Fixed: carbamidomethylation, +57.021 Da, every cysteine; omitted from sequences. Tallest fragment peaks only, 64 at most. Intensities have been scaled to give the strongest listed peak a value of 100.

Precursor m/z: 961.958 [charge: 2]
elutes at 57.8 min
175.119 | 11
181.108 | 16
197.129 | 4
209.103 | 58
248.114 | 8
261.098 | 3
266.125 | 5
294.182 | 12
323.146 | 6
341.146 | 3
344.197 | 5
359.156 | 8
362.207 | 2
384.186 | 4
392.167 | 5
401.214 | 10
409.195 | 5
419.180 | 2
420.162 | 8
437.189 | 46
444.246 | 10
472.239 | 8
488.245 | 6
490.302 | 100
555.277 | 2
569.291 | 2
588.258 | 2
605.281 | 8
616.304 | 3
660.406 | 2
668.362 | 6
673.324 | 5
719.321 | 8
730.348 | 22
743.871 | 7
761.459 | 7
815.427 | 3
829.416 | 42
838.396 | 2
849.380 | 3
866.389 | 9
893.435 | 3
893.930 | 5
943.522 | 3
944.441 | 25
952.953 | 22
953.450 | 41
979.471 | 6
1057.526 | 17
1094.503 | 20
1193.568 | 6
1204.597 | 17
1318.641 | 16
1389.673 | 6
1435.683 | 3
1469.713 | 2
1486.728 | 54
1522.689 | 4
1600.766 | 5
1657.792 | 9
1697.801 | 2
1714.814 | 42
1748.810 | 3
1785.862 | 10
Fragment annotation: {"175.119": "y1 +R", "401.214": "y3 +PE", "488.245": "y4 +S", "616.304": "y6 +GA", "673.324": "y7 +G", "730.348": "y8 +G", "829.416": "y9 +V", "944.441": "y10 +D", "1057.526": "y11 +L", "1204.597": "y12 +F", "1318.641": "y13 +N", "1389.673": "y14 +A", "1486.728": "y15 +P", "743.871": "y15²⁺", "1600.766": "y16 +N", "1657.792": "y17 +G", "1714.814": "y18 +G", "1785.862": "y19 +A", "893.435": "y19²⁺", "209.103": "b2 +HA", "266.125": "b3 +G", "323.146": "b4 +G", "437.189": "b5 +N", "605.281": "b7 +PA", "719.321": "b8 +N", "866.389": "b9 +F", "979.471": "b10 +L", "1094.503": "b11 +D", "1193.568": "b12 +V", "1435.683": "b16", "1522.689": "b17 +S", "1748.810": "b19 +PE", "384.186": "y3-NH3", "1469.713": "y15-NH3", "1697.801": "y18-NH3", "248.114": "b3-H2O", "419.180": "b5-H2O", "420.162": "b5-NH3", "588.258": "b7-NH3", "181.108": "a2", "409.195": "a5", "838.396": "a9", "952.953": "prec-H2O²⁺", "953.450": "prec-NH3²⁺", "893.930": "y19²⁺+i"}
Sequences that fit:
#1 HAGGNPANFLDVGGGASPER (prob. 99%)
Modified residues: none
Formula: C81H123N27O28
Share of listed intensity explained: 76%
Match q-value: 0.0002
Measured neutral mass: 1921.901 Da
Order taken from the database: G15-A16, P18-E19

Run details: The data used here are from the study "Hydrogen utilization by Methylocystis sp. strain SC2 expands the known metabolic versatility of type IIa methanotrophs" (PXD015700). The sample originates from Methylocystis hydrogenophila. The study tests whether the type IIa methanotroph Methylocystis sp. strain SC2 can use hydrogen together with methane to raise biomass and protein yield. Cultures were grown at different CH4/O2 ratios with or without added H2, and their proteomes were compared by label-free proteomics. The sample: strain: SC2; material: cells. Digestion of the proteins employed trypsin. These spectra were measured on Q Exactive.